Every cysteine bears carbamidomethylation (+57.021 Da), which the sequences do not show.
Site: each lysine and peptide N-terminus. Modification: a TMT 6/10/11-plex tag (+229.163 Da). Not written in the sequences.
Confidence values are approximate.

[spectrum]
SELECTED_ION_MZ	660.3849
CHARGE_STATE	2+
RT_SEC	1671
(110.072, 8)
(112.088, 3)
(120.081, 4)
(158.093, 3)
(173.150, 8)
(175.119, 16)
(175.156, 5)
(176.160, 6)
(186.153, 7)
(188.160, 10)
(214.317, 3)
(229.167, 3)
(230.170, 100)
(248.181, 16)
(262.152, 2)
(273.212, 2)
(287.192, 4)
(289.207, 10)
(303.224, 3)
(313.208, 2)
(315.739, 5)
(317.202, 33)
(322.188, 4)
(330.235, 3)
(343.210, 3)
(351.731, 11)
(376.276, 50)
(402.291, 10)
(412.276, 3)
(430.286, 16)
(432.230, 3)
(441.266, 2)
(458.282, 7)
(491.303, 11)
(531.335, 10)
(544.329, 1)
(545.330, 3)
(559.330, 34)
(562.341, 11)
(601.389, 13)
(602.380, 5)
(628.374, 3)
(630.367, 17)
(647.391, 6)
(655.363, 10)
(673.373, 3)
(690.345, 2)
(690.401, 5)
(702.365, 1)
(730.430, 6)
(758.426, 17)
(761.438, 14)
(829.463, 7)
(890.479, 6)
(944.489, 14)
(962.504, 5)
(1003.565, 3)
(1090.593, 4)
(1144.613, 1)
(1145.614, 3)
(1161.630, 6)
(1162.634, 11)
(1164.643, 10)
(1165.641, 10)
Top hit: SLEAQADK
Posterior probability: 99%
PTMs: only the fixed ones; Intensity explained: 62%; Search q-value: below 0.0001; Protein's organism: Mus musculus; Observed mass: 1318.755 Da; Order not fixed by the main ion series: none
Labelled peaks: 230.17 is tag ion; 289.21 is a1; 317.20 is b1; 376.28 is y1; 402.29 is a2; 412.28 is b2-H2O; 430.29 is b2; 491.30 is y2; 531.34 is a3; 544.33 is y3-H2O; 559.33 is b3; 562.34 is y3; 630.37 is b4; 673.37 is y4-NH3; 690.40 is y4; 730.43 is a5; 758.43 is b5; 761.44 is y5; 829.46 is b6; 890.48 is y6; 944.49 is b7; 1003.57 is y7

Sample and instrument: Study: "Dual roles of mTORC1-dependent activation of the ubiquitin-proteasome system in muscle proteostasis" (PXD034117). The sample was sourced from Mus musculus. Sample details: material: skeletal muscle. The protein sample was treated with trypsin for digestion. What were the spectra measured on? Q Exactive HF.